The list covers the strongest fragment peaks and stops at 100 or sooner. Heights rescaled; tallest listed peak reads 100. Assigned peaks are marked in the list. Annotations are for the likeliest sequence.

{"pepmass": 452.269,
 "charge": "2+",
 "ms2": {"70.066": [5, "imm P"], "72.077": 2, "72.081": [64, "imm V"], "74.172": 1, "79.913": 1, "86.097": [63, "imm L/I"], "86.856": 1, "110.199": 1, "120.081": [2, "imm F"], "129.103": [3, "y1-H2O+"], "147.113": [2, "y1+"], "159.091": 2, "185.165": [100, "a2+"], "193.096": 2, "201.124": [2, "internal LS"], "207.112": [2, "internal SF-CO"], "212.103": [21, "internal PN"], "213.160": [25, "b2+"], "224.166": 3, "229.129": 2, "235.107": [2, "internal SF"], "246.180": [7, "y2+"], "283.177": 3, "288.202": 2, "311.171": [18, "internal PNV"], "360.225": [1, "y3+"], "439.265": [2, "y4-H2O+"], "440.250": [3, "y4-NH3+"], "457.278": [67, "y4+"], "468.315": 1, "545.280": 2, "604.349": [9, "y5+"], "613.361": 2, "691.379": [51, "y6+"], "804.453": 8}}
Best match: VLSFPNVK
Reliability: secure, 99%
Modified residues: none
Molecular formula: C43H70N10O11
Theoretical neutral mass: 902.5226 Da
Share of listed intensity explained: 93%
Bonds covered: 6 of 7
From protein: Thiamine thiazole synthase (thi4, U6EAH4)
Protein positions: 160-167
Protein's organism: Verticillium dahliae
Stretches of unproven order: V1-L2

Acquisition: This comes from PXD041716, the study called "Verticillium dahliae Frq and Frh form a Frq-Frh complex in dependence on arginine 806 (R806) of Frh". The sample derives from Verticillium dahliae JR2. Sample details: strain: JR2; material: mycelium; medium: simulated xylem medium; time: 2 days; extract: GFP pull-down eluate. The peptides result from digestion with trypsin. For these measurements the instrument was Q Exactive HF. Fragment m/z values are singly charged equivalents where a charge could be assigned, and as recorded otherwise.